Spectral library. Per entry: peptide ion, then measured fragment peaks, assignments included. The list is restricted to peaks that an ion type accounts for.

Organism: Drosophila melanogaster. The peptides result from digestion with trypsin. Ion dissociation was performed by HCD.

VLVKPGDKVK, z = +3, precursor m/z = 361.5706
129.103  1000 = y1-H2O, 130.087  50 = y1-NH3, 147.113  62 = y1, 185.166  350 = a2
213.161  69 = b2, 228.172  78 = y2-H2O, 246.183  14 = y2, 270.109  28 = int PGD
322.193  27 = y6++, 374.278  44 = y3, 377.236  13 = y7-H2O++, 377.730  15 = y7-NH3++
386.241  45 = y7++, 398.205  117 = int KPGD, 492.319  19 = y9++, 497.274  117 = int PGDKV
546.326  35 = y5, 625.370  60 = y6-H2O, 643.380  629 = y6, 753.466  14 = y7-H2O
771.476  77 = y7, 870.540  13 = y8
Probability: 0.99